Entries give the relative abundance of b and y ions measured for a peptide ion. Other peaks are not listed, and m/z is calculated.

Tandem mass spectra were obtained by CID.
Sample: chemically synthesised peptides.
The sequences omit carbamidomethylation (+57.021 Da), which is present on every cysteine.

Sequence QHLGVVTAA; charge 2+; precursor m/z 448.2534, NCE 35
161.09 11 y2
262.14 15 y3
266.12 1 b2
268.15 1 b5^2
317.69 1 b6^2
361.21 14 y4
368.21 11 b7^2
379.21 4 b3
384.22 4 y8^2
403.73 100 b8^2
436.23 8 b4
460.28 1 y5
517.30 2 y6
535.30 15 b5
630.38 1 y7
634.37 28 b6
735.41 19 b7
806.45 6 b8

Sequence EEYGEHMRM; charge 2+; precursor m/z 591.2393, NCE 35
259.09 8 b2
287.63 4 y4^2
306.16 12 y2
352.15 2 y5^2
373.14 1 b6^2
380.67 7 y6^2
422.16 2 b3
437.20 27 y3
462.20 100 y7^2
479.18 3 b4
516.71 41 b8^2
574.26 51 y4
608.22 3 b5
703.30 9 y5
745.28 9 b6
760.32 32 y6
876.32 5 b7
923.39 23 y7
1032.42 1 b8
1052.43 1 y8

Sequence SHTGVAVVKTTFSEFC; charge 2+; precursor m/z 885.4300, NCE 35
326.12 28 y2
326.15 28 b3
376.21 1 b8^2
383.17 3 b4
440.26 1 b9^2
455.16 2 y3
482.24 18 b5
510.23 1 y8^2
541.30 1 b11^2
542.19 10 y4
553.27 15 b6
609.30 1 y10^2
644.82 6 y11^2
652.34 36 b7
658.35 2 b13^2
689.26 11 y5
694.35 3 y12^2
751.41 53 b8
773.38 8 y14^2
790.31 11 y6
796.41 100 b15^2
879.50 1 b9
891.36 1 y7
980.55 8 b10
1019.45 37 y8
1081.60 11 b11
1118.52 42 y9
1217.59 26 y10
1228.67 17 b12
1288.62 40 y11
1315.70 10 b13
1387.69 2 y12
1444.71 44 y13
1444.74 44 b14
1545.76 21 y14
1591.81 5 b15

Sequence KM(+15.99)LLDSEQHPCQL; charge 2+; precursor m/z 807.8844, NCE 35
260.16 4 y2
276.14 2 b2
389.22 2 b3
420.19 7 y3
456.21 1 y7^2
481.24 1 b8^2
502.31 6 b4
517.24 81 y4
549.77 1 b9^2
557.24 1 y9^2
598.29 1 b10^2
613.78 1 y10^2
617.33 30 b5
654.30 11 y5
670.32 2 y11^2
678.31 14 b11^2
704.36 3 b6
742.34 54 b12^2
743.84 15 y12^2
782.36 7 y6
833.41 10 b7
911.40 6 y7
961.47 15 b8
998.44 50 y8
1098.52 100 b9
1113.46 28 y9
1195.58 3 b10
1226.55 15 y10
1339.63 13 y11
1355.61 2 b11
1486.67 9 y12